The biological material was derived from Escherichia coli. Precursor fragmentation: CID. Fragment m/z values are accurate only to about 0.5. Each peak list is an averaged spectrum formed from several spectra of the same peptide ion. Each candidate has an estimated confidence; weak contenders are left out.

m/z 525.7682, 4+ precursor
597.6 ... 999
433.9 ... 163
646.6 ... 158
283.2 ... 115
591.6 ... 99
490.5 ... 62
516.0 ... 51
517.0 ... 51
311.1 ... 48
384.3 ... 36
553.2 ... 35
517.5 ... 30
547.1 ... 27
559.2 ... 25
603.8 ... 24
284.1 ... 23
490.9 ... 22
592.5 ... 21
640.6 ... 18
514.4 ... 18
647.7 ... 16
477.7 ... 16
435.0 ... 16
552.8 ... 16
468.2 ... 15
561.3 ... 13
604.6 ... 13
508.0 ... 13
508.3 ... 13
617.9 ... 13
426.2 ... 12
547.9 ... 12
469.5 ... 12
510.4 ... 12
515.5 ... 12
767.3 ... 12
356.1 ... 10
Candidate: YFDEDHSNLIVGPVNKPR (confidence 99%)
Elemental formula: C94H142N26O29 | Theoretical neutral mass: 2099.0436 Da | Intensity explained: 78% | Backbone bonds with an ion: 8 of 17 | Protein: Bifunctional polymyxin resistance protein ArnA (arnA, P77398) | Residues: 443-460 | Taxon: Escherichia coli | Order not fixed by the main ion series: E4-S7, G12-R18
Peak identities:
384.3	y7++
433.9	y8++ +V
490.5	y9++ +I
547.1	y10++ +L
603.8	y11++ +N
559.2	y15+++
597.6	y16+++ +D
646.6	y17+++ +F
311.1	b2 +YF
591.6	y16-H2O+++
283.2	a2